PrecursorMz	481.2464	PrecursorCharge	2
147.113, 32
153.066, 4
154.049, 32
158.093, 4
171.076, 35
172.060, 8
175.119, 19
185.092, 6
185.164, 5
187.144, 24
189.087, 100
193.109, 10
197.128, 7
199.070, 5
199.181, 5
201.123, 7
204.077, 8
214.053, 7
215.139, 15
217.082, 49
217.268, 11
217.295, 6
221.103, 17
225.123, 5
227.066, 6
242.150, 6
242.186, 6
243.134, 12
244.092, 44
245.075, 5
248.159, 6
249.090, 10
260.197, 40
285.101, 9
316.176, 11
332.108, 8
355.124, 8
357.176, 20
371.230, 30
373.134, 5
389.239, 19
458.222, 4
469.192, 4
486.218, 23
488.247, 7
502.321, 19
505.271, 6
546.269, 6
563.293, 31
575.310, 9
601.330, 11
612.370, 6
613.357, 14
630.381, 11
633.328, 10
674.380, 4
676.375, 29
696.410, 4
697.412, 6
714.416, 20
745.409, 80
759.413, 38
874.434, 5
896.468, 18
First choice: SEDQIELK, probability 0.99
Formula: C40H68N10O17; Theoretical neutral mass: 960.4764 Da; Mass error: +1.9 ppm; Intensity explained: 55%; Cleavages seen: 6 of 7; Protein match: Regulation of nuclear pre-mRNA domain-containing protein 2 (RPRD2, Q5VT52); Species: Homo sapiens; Residues whose order the peaks leave open: S1-E2
Annotated peaks:
147.113	y1
189.087	a2
199.070	b2-18
215.139	int(IE-28)
217.082	b2
225.123	int(IE-18)
227.066	int(ED-18)
242.150	int(QI)
242.186	y2-18
243.134	int(IE)
244.092	int(DQ)
245.075	int(ED)
260.197	y2
332.108	b3
355.124	int(EDQ-18)
357.176	int(DQI)
371.230	y3-18
373.134	int(EDQ)
389.239	y3
486.218	int(EDQI)
502.321	y4
612.370	y5-18
613.357	y5-17
630.381	y5
745.409	y6

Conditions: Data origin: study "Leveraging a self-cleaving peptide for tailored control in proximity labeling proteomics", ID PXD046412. Origin (species): Homo sapiens. Conditions of this sample: material: cells; extract: streptavidin pull-down of biotinylated proteins. Enzyme used for proteolysis: trypsin. The measurements were made on Q Exactive HF. Multiply charged fragments may be listed at their singly charged m/z, since the data were charge-deconvoluted.